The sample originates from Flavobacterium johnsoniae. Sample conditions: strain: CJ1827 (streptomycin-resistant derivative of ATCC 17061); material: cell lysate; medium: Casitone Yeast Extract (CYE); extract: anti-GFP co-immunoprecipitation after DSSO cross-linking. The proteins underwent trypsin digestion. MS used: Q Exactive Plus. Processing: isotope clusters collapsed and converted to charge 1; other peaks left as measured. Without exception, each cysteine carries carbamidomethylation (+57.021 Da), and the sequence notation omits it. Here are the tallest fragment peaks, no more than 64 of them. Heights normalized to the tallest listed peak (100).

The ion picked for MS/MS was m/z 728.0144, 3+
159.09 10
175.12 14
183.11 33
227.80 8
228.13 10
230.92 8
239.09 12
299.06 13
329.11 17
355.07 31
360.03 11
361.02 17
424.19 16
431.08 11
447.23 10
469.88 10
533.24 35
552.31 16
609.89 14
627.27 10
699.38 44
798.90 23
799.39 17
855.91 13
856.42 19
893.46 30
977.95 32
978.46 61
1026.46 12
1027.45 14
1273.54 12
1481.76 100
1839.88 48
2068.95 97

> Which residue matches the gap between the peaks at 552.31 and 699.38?
Subtraction gives 147.07, which matches the residue mass of phenylalanine (F) (147.07).

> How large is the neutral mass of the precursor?
2181.021 Da, i.e. (m/z − 1.00728) × 3.

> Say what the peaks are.
175.12 (y1 +R) | 552.31 (y4 +TLY) | 699.38 (y5 +F) | 893.46 (y7 +GH) | 447.23 (y7²⁺) | 1481.76 (y12) | 798.90 (y13²⁺ +D) | 855.91 (y14²⁺ +N) | 1839.88 (y15 +E) | 977.95 (y16²⁺ +D) | 2068.95 (y17 +N) | 228.13 (b2 +LN) | 1026.46 (y17-NH3²⁺)

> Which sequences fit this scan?
LNDENDGREFVGHFTLYR, 99%

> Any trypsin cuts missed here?
1 in total, after R8.

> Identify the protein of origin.
Gliding motility-associated C-terminal domain-containing protein (BKM63_05945, A0A1J7BUM7), residues 5839 to 5856; it is shared, with other genes numbering 1.

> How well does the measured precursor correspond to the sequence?
We calculate m/z 728.0153, so the error is -1.2 ppm.

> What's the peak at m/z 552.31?
The peak at m/z 552.31 is assigned to y4, which represents the last 4 residues (TLYR), charge 1+.